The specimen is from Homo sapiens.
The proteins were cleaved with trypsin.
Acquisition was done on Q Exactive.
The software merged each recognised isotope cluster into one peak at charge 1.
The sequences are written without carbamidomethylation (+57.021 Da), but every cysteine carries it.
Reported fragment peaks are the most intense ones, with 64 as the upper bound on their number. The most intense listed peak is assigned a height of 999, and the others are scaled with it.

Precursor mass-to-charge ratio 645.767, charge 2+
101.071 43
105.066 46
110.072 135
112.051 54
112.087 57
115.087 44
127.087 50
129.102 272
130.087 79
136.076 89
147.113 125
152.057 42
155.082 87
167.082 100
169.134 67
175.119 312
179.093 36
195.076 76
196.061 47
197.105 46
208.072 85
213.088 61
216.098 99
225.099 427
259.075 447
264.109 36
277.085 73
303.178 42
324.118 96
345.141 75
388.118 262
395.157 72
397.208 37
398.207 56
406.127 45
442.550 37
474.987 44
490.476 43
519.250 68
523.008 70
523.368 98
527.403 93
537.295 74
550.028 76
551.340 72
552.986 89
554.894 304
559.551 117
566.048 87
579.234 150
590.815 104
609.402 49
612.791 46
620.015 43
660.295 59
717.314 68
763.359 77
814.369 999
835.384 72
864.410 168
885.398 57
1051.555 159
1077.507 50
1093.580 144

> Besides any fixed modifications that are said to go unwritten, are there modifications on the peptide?
Yes, as follows: oxidation on M2.

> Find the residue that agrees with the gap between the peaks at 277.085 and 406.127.
Gap of 129.042 observed, consistent with residue mass 129.043 for glutamate (E).

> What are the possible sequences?
EM(ox)EAPGGPSEDR, probability 0.99

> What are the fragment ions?
112.087 immonium R-NH3 | 175.119 y1 | 213.088 b2-CH4SO | 259.075 b2-H2O | 277.085 b2 | 388.118 b3-H2O | 406.127 b3 | 660.295 y6 | 717.314 y7 | 814.369 y8 | 885.398 y9